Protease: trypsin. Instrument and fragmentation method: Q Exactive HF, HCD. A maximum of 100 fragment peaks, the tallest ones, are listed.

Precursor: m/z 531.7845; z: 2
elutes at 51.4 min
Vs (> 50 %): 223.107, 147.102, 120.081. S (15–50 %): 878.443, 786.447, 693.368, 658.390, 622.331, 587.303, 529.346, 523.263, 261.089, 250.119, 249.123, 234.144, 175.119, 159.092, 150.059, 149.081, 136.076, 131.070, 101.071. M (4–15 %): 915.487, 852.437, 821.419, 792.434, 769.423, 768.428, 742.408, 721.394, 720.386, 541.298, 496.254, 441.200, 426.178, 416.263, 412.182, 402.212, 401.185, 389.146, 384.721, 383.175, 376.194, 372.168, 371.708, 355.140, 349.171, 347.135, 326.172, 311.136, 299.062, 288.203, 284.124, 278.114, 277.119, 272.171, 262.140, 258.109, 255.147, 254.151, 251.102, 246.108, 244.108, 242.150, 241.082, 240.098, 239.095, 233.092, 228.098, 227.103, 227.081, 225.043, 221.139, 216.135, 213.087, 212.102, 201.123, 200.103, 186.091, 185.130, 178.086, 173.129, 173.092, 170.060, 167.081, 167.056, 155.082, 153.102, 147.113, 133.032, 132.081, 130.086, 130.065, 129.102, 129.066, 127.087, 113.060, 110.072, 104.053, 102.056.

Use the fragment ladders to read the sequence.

The precursor has m/z 531.7845 and charge 2+, which gives a neutral mass of 1061.554 Da.

y ladder, starting at 19.018 for water plus a proton, read from the C-terminus:
y1 175.119: +156.101 = R
y2 288.203: +113.084 = L/I
y3 416.263: +128.060 = Q
y4 529.346: +113.083 = L/I
y5 658.390: +129.044 = E
y6 786.447: +128.057 = Q
y7 915.487: +129.040 = E
Step from the last y ion to MH+: 147.07 = F

Matched to FEQELQLR, 1061.551 Da calc. Note that the steps do not separate L from I.

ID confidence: very strong, 99%
Fragment ions: [(175.119, "y(1)"), (288.203, "y(2)"), (416.263, "y(3)"), (529.346, "y(4)"), (658.390, "y(5)"), (786.447, "y(6)"), (915.487, "y(7)"), (277.119, "b(2)"), (768.428, "y(6)-H2O"), (769.423, "y(6)-NH3"), (384.721, "y(6)-H2O 2+"), (249.123, "a(2)"), (523.263, "precursor-NH3 2+"), (101.071, "immonium Q"), (102.056, "immonium E"), (120.081, "immonium F")]